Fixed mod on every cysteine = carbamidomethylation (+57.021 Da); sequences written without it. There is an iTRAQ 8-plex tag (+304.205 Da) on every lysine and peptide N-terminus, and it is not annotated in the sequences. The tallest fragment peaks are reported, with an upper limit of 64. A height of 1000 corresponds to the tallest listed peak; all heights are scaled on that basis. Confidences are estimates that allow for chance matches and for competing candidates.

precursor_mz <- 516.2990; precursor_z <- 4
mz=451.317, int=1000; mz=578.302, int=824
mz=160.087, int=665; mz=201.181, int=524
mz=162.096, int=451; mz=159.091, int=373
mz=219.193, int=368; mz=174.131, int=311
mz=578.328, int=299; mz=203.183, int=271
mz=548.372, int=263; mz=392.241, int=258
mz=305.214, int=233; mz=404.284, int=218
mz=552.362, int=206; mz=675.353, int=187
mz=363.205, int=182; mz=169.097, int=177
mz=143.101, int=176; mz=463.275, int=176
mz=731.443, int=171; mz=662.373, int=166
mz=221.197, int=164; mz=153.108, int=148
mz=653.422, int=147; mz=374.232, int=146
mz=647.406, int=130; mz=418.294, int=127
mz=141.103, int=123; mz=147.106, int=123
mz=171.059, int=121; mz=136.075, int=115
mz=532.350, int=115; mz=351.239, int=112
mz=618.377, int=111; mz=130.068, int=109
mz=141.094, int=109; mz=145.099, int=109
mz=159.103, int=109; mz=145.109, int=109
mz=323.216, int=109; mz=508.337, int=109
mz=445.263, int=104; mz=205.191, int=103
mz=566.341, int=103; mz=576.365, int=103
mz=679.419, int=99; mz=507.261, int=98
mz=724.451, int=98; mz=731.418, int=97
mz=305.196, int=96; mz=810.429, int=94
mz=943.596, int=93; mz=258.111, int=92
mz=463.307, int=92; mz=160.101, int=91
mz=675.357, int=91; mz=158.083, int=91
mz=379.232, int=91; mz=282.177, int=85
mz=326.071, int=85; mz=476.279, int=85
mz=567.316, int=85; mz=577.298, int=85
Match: SADPPPAIWVATTK 99%
Mods: only the fixed ones; Elemental formula: C81[13C]14H152N22[15N]2O26; Calculated monoisotopic mass: 2061.1720 Da; Cleavages seen: 8 of 13; Protein match: WD repeat-containing protein 48 (Wdr48, Q8BH57); Order taken from the database: P5-V10
Ion assignments:
- 451.317: y1
- 552.362: y2
- 653.422: y3
- 724.451: y4
- 392.241: b1
- 463.275: b2
- 578.302: b3
- 675.357: b4
- 445.263: b2-H2O
- 379.232: int(PPAI)
- 159.091: immonium W

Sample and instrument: Taxon: Mus musculus. Cell pellets after 24 h inhibitor or DMSO treatment; tryptic digestion, iTRAQ 8-plex labelling, peptide fractionation, LC-MS/MS on TripleTOF 5600, quantification with ProteinPilot. The sample: material: cultured fibroblast cells; time: 24 h treatment; medium: DMEM with 10% fetal bovine serum; mixed in run: normal NIH-3T3 and Ras-transformed NIH-3T3 cells treated with vehicle (DMSO), geldanamycin, PU-H71 or pochoxime A. Proteolysis: trypsin. MS used: TripleTOF 5600.